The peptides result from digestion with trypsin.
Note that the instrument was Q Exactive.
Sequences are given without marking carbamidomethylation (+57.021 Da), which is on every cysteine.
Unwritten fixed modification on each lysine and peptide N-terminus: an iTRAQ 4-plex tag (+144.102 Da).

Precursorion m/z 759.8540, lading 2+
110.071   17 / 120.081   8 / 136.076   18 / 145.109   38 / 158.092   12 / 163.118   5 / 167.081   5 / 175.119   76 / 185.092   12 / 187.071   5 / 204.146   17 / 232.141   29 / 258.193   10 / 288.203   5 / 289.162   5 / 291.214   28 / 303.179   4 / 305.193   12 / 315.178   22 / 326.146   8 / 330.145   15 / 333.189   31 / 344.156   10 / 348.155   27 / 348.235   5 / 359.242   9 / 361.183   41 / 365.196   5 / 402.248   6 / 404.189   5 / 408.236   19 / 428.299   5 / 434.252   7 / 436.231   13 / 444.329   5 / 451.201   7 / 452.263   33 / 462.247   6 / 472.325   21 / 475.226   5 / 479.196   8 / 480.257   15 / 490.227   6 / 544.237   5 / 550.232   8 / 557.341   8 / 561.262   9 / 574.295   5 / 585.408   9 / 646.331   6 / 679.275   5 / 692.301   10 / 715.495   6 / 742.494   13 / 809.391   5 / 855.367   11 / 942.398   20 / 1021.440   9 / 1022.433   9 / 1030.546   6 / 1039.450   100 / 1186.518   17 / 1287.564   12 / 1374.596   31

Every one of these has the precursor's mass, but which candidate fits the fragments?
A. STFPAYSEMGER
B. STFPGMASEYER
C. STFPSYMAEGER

Best fit: C
Series b and y, matched ions: 9 for A, 8 for B and 13 for C.

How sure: 0.99
Annotation: 1039.450 y9, 175.119 y1, 361.183 y3, 145.109 whole tag, 452.263 a3, 333.189 b2, 232.141 b1, 348.155 int(PSY), 315.178 b2-H2O, 942.398 y8, 136.076 imm. Y, 1186.518 y10, 204.146 a1, 330.145 int(PSY-H2O), 480.257 b3, 185.092 int(PS), 1287.564 y11, 158.092 y1-NH3, 305.193 a2, 855.367 y7, 692.301 y6, 344.156 y3-NH3, 1022.433 y9-NH3, 1021.440 y9-H2O, 561.262 y5, 120.081 imm. F, 479.196 int(PSYM), 550.232 int(PSYMA), 490.227 y4, 462.247 b3-H2O, 646.331 b5-H2O, 187.071 int(EG), 679.275 int(PSYMAE), 809.391 b6-H2O, 167.081 int(PS-H2O), 544.237 y5-NH3